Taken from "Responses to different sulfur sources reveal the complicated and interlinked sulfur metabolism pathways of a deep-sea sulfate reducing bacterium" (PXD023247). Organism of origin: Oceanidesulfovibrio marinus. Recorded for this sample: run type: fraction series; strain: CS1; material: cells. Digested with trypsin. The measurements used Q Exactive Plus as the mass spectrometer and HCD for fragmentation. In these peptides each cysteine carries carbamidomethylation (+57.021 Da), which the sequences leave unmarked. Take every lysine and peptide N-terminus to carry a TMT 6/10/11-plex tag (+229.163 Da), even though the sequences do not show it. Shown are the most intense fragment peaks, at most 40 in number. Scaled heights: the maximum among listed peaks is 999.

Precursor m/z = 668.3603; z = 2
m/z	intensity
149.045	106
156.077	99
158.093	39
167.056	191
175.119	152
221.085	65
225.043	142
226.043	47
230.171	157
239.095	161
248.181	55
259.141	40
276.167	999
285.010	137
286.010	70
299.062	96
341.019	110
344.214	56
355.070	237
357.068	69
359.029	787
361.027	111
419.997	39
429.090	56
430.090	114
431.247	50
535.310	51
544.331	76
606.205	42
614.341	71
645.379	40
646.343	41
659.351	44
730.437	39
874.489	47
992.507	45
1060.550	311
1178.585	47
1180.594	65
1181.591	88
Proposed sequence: NSLTTQADTR
Match confidence: 99%
Mods: only the fixed ones
Monoisotopic mass: 1334.6993 Da
Matched intensity: 40%
Measured neutral mass: 1334.706 Da
Peptide ends: one end was not made by the enzyme
Ion assignments: y(2) (276.167), b(8) (1060.550), intact tag (230.171), y(1) (175.119), b(3) (544.331), b(1) (344.214), b(2) (431.247), b(6) (874.489), y(9) (992.507), precursor-H2O++ (659.351), b(4) (645.379), y(2)-NH3 (259.141), y(1)-NH3 (158.093)